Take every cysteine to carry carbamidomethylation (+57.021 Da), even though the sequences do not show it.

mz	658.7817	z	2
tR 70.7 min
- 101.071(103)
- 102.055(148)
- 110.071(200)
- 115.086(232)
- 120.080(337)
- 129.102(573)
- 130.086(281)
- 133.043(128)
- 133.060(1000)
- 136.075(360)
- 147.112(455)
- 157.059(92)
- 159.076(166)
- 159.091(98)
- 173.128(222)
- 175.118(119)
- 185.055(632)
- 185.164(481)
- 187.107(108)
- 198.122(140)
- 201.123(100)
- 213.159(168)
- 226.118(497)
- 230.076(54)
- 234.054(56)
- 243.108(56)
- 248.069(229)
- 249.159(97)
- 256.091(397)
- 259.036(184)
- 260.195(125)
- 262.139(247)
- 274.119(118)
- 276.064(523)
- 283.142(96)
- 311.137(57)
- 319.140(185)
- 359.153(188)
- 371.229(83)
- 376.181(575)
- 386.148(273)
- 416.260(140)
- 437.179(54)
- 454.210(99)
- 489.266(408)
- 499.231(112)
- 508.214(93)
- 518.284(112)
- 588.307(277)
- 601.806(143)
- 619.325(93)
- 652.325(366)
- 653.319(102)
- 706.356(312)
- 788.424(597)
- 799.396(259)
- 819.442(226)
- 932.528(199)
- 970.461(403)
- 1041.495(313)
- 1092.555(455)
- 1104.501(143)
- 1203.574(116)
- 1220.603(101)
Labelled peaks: 147.112 = y1 +K, 262.139 = y2 +D, 376.181 = y3 +N, 489.266 = y4 +I, 652.325 = y5 +Y, 799.396 = y6 +F, 970.461 = y8 +GN, 1041.495 = y9 +A, 276.064 = b2 +DC, 129.102 = y1-H2O, 130.086 = y1-NH3, 359.153 = y3-NH3, 248.069 = a2, 243.108 = internal-AGN, 319.140 = internal-GNF, 120.080 = immonium F, 133.043 = immonium C(cam), 136.075 = immonium Y
Rank 1: DCAGNFYINDK
Probability correct: 0.99
Alternatives: none close
Modifications: only the fixed ones
Chemical formula: C56H81N15O20S
Theoretical neutral mass: 1315.5503 Da
Precursor mass error: -1.1 ppm
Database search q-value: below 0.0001
Source protein: Multifunctional fusion protein (MEDL_18359, A0A8S3R7Q7)
Protein's organism: Mytilus edulis

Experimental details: The sample was taken from Mytilus edulis. Enzymatic digestion was performed using trypsin. For these measurements the instrument was Q Exactive.